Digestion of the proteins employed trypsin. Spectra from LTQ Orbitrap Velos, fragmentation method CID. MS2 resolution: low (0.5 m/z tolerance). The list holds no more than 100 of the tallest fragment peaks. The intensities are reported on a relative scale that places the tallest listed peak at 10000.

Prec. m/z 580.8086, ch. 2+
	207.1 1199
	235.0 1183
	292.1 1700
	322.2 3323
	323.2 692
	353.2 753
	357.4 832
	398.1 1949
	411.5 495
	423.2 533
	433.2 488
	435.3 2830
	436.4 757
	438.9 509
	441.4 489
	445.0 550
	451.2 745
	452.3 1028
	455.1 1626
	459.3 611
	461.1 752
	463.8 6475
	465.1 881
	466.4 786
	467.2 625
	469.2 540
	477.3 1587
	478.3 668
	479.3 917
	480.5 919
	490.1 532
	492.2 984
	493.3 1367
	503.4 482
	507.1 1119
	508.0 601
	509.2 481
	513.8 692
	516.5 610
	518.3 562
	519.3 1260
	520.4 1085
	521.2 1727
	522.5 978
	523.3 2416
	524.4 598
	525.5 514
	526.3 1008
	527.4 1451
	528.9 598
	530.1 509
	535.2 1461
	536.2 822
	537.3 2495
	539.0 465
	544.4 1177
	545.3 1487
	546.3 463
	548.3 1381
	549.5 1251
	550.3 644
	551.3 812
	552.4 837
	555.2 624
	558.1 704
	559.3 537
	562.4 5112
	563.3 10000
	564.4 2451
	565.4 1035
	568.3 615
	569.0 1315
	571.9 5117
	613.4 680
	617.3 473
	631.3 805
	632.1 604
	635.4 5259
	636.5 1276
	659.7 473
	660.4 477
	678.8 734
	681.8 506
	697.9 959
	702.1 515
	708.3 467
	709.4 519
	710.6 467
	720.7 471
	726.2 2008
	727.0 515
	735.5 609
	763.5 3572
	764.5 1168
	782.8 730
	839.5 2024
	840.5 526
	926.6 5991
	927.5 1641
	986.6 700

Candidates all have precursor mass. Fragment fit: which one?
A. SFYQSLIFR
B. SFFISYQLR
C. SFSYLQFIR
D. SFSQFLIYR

Answer: A
Count the b and y ions that match: 15 for A, 5 for B, 10 for C and 10 for D.

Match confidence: 0.99
Fragment assignments:
  463.8 y7++
  926.6 y7
  635.4 y5
  571.9 prec-H2O++
  763.5 y6
  322.2 y2
  435.3 y3
  537.3 y8++
  839.5 b7
  726.2 b6
  398.1 b3
  927.5 y7 iso1
  548.3 y4
  636.5 y5 iso1
  207.1 a2
  235.0 b2
  764.5 y6 iso1
  526.3 b4
  436.4 y3 iso1
  986.6 b8
  613.4 b5
  840.5 b7 iso1
  709.4 b6-NH3
  727.0 b6 iso1
  708.3 b6-H2O